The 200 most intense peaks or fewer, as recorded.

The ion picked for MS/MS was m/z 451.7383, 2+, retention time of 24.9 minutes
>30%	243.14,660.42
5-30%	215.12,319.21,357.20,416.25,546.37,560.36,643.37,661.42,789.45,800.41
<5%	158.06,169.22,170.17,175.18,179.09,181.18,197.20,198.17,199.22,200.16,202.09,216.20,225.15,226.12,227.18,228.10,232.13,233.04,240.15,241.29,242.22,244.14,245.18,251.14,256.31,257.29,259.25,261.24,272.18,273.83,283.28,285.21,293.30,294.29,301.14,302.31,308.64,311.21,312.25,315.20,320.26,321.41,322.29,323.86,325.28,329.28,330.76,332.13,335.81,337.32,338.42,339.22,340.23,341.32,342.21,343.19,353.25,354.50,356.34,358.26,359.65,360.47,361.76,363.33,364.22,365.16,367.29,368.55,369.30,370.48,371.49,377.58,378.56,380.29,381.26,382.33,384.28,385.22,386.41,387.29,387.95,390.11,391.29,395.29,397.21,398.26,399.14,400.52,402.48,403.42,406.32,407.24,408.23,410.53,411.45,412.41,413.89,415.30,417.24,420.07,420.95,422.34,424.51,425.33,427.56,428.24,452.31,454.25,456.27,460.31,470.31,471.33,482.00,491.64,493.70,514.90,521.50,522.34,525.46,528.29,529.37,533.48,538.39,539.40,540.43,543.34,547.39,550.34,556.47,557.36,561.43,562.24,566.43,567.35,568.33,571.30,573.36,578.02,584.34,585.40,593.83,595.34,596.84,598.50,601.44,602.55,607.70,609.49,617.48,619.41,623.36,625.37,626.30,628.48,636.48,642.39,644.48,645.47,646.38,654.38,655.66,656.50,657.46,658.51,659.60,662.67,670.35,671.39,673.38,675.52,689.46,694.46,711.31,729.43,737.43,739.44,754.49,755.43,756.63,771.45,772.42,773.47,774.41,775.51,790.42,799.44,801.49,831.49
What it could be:
  IENLNSGR	confident, 99%
Calculated monoisotopic mass: 901.4617 Da
Precursor error: +0.3 ppm
Bonds covered: 6 of 7
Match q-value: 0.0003
From protein: DNA topoisomerase (ATP-hydrolyzing) (gyrA, Q600B1)
Species: Mesomycoplasma hyopneumoniae
Precursor neutral mass: 901.462 Da
Order not shown by the fragments: G7-R8
Fragment matches: 215.12 a2 or y2-17 | 232.13 y2 | 243.14 b2 | 319.21 y3 | 339.22 b3-18 | 357.20 b3 | 358.26 b3 isotope | 395.29 y7^2+ | 416.25 y4-17 | 417.24 y4-17 isotope | 470.31 b4 | 471.33 b4 isotope | 546.37 y5 | 547.39 y5 isotope | 567.35 b5-17 | 568.33 b5-17 isotope | 584.34 b5 | 585.40 b5 isotope | 660.42 y6 | 661.42 y6 isotope | 771.45 y7-18 | 772.42 y7-17 | 773.47 y7-17 isotope | 789.45 y7 | 790.42 y7 isotope

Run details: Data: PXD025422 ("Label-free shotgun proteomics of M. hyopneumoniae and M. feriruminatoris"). Organisms in this study: Mesomycoplasma hyopneumoniae 232 and Mycoplasma feriruminatoris. The sample: strain: 232; material: cells; medium: Hayflick medium without glucose with 0.5% sodium pyruvate; time: 48 h growth. The proteins underwent trypsin digestion. How were the spectra acquired? On LTQ Orbitrap Velos, using CID. Fragment m/z values are accurate only to about 0.5.